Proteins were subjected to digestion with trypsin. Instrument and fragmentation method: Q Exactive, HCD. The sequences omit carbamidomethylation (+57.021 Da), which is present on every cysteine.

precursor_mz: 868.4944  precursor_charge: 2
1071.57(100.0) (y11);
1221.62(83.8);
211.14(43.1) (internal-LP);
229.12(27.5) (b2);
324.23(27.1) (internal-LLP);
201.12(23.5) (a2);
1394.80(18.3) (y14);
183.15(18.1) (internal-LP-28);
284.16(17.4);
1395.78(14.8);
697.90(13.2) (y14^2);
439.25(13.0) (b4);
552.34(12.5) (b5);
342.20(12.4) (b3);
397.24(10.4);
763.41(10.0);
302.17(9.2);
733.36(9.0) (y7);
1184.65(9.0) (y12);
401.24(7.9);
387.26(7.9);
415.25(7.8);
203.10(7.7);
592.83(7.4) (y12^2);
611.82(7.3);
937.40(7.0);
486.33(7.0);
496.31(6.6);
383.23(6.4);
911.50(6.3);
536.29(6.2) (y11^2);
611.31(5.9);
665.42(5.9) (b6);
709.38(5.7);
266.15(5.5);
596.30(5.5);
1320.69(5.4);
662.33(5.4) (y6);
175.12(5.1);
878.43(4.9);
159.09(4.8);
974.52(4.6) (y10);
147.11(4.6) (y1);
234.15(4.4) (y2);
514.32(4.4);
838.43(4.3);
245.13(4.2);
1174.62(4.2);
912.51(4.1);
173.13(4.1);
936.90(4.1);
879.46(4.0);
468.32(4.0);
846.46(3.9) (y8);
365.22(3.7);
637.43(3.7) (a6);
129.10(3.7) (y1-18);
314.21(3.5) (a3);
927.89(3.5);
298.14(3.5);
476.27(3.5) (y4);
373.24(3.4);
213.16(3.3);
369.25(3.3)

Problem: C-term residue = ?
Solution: It is lysine (K).

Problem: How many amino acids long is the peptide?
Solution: Length: 17 residues.

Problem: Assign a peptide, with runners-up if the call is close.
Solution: DLLPLLPGAIAGEIESK
Probability correct: 99%
Alternatives: n/a